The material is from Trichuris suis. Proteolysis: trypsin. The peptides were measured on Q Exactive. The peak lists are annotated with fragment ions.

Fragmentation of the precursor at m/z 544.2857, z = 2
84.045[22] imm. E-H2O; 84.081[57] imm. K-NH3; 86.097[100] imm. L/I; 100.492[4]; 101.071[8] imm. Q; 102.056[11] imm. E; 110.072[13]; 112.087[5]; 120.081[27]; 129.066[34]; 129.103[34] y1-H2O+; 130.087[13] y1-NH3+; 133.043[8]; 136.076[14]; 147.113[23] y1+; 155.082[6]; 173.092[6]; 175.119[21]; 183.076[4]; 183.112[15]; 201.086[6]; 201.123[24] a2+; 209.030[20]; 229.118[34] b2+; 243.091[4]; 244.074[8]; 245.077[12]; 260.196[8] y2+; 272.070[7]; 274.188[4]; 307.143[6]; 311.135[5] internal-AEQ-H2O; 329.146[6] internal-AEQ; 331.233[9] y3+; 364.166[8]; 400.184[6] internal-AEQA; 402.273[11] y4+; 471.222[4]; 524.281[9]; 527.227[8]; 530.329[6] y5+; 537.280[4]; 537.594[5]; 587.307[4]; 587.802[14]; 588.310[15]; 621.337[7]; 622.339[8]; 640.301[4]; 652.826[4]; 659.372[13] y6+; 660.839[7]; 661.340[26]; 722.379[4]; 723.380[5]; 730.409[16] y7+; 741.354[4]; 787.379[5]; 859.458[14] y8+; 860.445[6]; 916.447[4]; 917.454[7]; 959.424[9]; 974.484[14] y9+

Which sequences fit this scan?
* LDEAEQAALK, probability 0.99
Likely also present: KGDFLYGC[Carbamidomethyl]K/2 at m/z 544.27, with 307.143 -> y2+, 364.166 -> y3+, 527.227 -> y4+, 787.379 -> y6+, 959.424 -> y8+